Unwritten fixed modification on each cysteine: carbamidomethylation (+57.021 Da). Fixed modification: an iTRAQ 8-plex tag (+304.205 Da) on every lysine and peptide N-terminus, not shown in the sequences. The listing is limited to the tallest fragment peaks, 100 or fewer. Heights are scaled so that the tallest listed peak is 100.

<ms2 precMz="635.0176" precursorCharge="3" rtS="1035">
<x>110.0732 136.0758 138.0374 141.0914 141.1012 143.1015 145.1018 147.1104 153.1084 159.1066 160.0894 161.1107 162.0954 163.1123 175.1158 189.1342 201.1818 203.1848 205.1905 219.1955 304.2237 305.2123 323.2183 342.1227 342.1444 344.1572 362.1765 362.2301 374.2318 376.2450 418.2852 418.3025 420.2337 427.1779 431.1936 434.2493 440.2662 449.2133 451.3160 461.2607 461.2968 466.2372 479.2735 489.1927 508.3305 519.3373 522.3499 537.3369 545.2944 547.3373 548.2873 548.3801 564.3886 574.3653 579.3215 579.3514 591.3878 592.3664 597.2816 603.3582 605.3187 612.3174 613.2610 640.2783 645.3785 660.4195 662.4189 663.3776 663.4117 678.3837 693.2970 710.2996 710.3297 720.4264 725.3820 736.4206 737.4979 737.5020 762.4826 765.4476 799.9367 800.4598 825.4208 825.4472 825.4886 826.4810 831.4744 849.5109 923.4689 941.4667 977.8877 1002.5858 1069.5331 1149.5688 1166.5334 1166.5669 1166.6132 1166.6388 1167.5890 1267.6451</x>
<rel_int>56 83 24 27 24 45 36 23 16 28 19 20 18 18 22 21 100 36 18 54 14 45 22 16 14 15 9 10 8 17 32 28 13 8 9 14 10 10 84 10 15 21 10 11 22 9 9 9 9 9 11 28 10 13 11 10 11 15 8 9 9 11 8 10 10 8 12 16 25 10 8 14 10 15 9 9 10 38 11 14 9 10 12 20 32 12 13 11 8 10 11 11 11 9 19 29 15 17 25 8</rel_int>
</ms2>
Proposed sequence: KPEDFVIQYR [90%]
Modified residues: only the fixed ones
Calculated monoisotopic mass: 1902.0825 Da
Backbone bonds with an ion: 7 of 9
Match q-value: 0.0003
Measured neutral mass: 1902.031 Da
Assigned peaks: Imm-Y 136.0758, y(1) 175.1158, y(3)-NH3 449.2133, y(3) 466.2372, y(4) 579.3215, y(5) 678.3837, b(1) 737.5020, y(6) 825.4472, y(7)-NH3 923.4689, y(8) 1069.5331, y(9) 1166.5669

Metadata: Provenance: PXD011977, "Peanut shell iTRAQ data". Taxon: Arachis hypogaea. Experimental condition: run type: fraction series; material: shell; extract: high-pH reversed-phase peptide fraction; itraq channels: mixed treatment conditions. Digest: trypsin. Run on TripleTOF 5600.